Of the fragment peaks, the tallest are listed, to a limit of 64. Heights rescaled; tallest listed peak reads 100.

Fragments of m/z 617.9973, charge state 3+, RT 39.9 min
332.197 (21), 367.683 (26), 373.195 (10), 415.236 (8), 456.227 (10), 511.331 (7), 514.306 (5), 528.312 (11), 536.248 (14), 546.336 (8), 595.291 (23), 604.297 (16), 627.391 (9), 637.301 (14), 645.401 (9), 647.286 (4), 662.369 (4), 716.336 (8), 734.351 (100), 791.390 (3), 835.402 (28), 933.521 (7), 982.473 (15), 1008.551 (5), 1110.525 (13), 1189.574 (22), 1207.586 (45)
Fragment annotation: {"536.248": "y4", "637.301": "y5", "734.351": "y6", "367.683": "y6^2", "835.402": "y7", "982.473": "y8", "1110.525": "y10", "1207.586": "y11", "604.297": "y11^2", "546.336": "b5", "645.401": "b6", "716.336": "y6-18", "1189.574": "y11-18", "595.291": "y11-18^2", "627.391": "b6-18", "332.197": "int(LFA)", "415.236": "int(FAVP)"}
Top candidate: TILFAVPGAFTPTC(pam)SQK
Confidence in the match: likely
Measured neutral mass: 1850.970 Da

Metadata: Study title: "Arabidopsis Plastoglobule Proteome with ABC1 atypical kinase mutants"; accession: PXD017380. Species sampled: Arabidopsis thaliana. Sample details: strain: Col-0; time: 2.5 weeks growth; medium: soil, 16 hour photoperiod. Digestion protease: trypsin. Measured on Q Exactive.